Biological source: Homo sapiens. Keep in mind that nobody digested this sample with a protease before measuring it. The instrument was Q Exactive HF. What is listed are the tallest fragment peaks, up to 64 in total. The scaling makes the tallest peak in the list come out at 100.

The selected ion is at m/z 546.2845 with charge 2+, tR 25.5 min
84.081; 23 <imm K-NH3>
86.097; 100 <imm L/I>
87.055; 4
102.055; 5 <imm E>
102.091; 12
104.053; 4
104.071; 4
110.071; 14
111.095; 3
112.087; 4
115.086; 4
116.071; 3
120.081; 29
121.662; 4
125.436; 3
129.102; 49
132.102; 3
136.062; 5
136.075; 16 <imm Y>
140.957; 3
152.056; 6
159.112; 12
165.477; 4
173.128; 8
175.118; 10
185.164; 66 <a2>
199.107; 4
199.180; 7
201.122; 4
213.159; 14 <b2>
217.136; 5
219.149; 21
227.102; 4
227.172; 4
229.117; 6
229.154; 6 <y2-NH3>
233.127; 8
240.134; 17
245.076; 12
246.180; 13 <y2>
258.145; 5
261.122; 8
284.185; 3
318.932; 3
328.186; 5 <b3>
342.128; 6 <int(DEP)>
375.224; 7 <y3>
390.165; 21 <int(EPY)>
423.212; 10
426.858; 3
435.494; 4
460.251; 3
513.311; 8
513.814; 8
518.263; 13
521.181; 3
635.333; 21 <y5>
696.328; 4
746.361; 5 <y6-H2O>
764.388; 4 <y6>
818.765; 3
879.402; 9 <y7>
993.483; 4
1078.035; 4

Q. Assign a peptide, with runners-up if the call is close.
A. VLDEPYEKV
ID confidence: very strong

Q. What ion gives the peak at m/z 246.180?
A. At m/z 246.180 the ion is y2, which denotes the last 2 residues (KV), charge 1+.

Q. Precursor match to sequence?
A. From the calculated m/z, 546.2846, an error of -0.2 ppm follows.

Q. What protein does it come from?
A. Na(+)/H(+) exchange regulatory cofactor NHE-RF3 (PDZK1, Q5T2W1), residues 431 to 439; number of other genes with the same peptide: 1.